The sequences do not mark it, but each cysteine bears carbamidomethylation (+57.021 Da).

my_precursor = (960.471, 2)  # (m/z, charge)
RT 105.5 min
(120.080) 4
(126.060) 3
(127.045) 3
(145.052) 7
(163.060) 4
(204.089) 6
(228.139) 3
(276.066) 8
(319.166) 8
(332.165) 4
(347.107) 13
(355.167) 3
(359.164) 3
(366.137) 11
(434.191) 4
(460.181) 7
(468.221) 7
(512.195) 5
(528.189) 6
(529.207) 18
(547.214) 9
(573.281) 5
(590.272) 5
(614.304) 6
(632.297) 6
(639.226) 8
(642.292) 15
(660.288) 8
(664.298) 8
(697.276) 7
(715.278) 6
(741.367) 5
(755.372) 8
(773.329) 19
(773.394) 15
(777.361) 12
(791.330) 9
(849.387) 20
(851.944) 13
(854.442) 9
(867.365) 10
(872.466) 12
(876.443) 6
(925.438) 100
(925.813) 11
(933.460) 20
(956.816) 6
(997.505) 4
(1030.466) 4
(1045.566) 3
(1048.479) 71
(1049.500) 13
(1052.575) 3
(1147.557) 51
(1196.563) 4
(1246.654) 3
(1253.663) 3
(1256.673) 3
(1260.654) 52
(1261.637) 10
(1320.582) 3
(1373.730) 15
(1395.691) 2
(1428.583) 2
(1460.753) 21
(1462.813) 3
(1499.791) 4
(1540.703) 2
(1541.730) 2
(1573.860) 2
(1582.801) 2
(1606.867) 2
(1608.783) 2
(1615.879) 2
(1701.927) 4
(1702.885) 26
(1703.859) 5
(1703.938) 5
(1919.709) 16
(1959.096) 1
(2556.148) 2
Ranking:
1. CDALSILVN[+0.9840]GVITEDGSR, probability 0.99
Modified residues: deamidation on N9
Chemical formula: C79H134N22O31S
Intensity explained: 46%
Bonds covered: 12 of 17
Neutral mass: 1918.927 Da
Stretches of unproven order: C1-D2, T13-E14, D15-R18
Fragment ions:
m/z 434.191: y4
m/z 664.298: y6 +TE
m/z 777.361: y7 +I
m/z 876.443: y8 +V
m/z 933.460: y9 +G
m/z 1048.479: y10 +N[+0.9840]
m/z 1147.557: y11 +V
m/z 1260.654: y12 +L
m/z 1373.730: y13 +I
m/z 1460.753: y14 +S
m/z 1573.860: y15 +L
m/z 276.066: b2 +CD
m/z 347.107: b3 +A
m/z 460.181: b4 +L
m/z 547.214: b5 +S
m/z 773.394: b7 +IL
m/z 872.466: b8 +V
m/z 1256.673: b12
m/z 1030.466: y10-H2O
m/z 529.207: b5-H2O
m/z 642.292: b6-H2O
m/z 755.372: b7-H2O
m/z 854.442: b8-H2O

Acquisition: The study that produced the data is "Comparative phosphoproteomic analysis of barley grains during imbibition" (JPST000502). Recorded for this sample: organism: Hordeum vulgare; strain: Golden Promise; material: embryo; extract: phosphopeptide enrichment (HAMMOC, titania). enzyme=trypsin. The experiment used TripleTOF 5600 as its mass spectrometer.